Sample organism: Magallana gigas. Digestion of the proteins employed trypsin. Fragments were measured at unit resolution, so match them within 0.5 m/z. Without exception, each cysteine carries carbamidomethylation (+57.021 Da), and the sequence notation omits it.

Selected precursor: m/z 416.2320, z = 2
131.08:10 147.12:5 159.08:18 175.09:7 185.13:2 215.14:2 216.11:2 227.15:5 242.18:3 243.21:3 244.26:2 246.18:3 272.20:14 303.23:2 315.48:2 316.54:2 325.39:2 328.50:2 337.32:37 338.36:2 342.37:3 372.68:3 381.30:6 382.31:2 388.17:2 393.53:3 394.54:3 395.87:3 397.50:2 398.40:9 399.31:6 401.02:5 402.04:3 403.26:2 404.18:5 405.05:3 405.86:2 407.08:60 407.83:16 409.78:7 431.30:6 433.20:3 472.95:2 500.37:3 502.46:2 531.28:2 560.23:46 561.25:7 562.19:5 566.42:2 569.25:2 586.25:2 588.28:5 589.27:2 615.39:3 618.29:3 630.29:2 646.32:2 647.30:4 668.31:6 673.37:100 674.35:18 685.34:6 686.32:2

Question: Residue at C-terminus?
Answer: K, that is, lysine.

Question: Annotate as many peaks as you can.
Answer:
| m/z | ion |
|---|---|
| 147.12 | y1 +K |
| 246.18 | y2 +V |
| 431.30 | y4 +NA |
| 560.23 | y5 +E |
| 673.37 | y6 +I |
| 337.32 | y6^2+ |
| 159.08 | b2 +SA |
| 272.20 | b3 +I |
| 586.25 | b6 +ENA |
| 685.34 | b7 +V |
| 569.25 | b6-17 |
| 668.31 | b7-17 |
| 131.08 | a2 |
| 407.08 | precursor-18^2+ |
| 561.25 | y5 isotope |
| 674.35 | y6 isotope |
| 686.32 | b7 isotope |

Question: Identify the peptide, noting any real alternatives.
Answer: SAIENAVK (99%)

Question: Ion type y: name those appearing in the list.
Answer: y1, y2, y4, y5 and y6.